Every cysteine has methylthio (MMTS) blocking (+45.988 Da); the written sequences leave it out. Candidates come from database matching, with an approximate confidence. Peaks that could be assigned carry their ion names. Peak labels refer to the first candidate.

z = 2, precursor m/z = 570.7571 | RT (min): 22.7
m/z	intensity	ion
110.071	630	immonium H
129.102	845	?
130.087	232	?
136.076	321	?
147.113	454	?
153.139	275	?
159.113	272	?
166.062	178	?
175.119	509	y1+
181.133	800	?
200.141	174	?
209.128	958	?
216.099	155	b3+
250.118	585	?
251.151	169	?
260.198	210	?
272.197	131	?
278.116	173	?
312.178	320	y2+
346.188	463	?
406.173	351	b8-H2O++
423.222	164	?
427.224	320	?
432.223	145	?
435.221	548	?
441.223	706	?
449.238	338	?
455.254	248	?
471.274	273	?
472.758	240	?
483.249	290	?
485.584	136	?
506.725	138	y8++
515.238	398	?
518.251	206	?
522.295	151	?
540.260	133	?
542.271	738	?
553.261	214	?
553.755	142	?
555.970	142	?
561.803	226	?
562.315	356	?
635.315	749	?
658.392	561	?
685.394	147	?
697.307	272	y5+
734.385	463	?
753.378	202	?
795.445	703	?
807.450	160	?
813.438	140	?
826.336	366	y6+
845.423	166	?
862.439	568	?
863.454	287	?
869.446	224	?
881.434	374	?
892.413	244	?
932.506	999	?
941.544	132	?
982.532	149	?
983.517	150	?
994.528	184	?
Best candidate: GASVEHVCHR (prob. 90%)
Modified residues: only the fixed ones
Calculated monoisotopic mass: 1139.4964 Da
Mass error: +2.8 ppm
Cleavages seen: 6 of 9
Protein: Developmentally-regulated GTP-binding protein 2 (Drg2, A6HF46)
Neutral mass: 1139.500 Da
Stretches of unproven order: G1-A2, H6-C8
Another precursor seems to contribute: NYQVWHHR (2+), giving y3+ 449.238, y4+ 635.315, y5+ 734.385, y6+ 862.439

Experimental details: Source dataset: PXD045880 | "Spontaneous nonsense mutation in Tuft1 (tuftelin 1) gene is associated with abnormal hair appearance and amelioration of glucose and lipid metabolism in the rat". Organism of origin: Rattus norvegicus. Liver powder solubilised in 1% SDS, reduced with TCEP, alkylated with MMTS, SP4 cleanup, Lys-C/trypsin digestion, C18 desalting; 50 cm C18 nanoLC, 120 min gradient, Orbitrap Exploris 480 DDA with FAIMS (-40/-60 V). Experimental condition: strain: BXH6 recombinant inbred; material: liver; genotype: wild type. Peptides were produced with trypsin as the protease. Fragmentation: HCD; instrument: Orbitrap Exploris 480.